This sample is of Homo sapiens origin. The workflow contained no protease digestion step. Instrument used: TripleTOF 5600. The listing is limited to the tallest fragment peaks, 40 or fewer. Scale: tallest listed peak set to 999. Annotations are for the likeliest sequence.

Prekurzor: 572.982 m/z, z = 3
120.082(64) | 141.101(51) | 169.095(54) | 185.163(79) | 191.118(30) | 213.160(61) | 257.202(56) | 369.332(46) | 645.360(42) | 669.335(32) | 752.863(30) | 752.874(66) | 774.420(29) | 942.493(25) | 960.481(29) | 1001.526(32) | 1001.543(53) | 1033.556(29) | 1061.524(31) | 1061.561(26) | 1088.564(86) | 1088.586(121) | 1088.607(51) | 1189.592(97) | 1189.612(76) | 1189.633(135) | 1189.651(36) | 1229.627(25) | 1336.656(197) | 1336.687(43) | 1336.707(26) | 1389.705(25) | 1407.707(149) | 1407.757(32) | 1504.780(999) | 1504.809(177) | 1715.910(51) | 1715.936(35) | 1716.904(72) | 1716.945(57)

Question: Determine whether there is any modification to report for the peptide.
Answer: The answer is no.

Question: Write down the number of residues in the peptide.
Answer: Peptide length = 16 residues.

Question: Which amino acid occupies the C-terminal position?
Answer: The residue is lysine (K).

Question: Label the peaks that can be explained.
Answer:
645.360,y6
774.420,y7
1001.543,y9
1088.564,y10
1189.612,y11
1336.687,y12
1407.707,y13
1504.780,y14
752.874,y14 2+
213.160,b2
1389.705,y13-H2O
185.163,a2
1716.945,precursor
141.101,internal PA-CO
169.095,internal PA
120.082,immonium F

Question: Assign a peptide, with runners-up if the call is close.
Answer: VLPAFTSNLERGGVEK (prob. 0.99)

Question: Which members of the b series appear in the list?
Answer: b2.

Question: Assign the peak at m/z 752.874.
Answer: The ion y14 2+ gives the peak at m/z 752.874; it corresponds to the last 14 residues (PAFTSNLERGGVEK), charge 2+.

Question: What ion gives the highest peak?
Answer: m/z 1504.780: y14, the last 14 residues (PAFTSNLERGGVEK), charge 1+.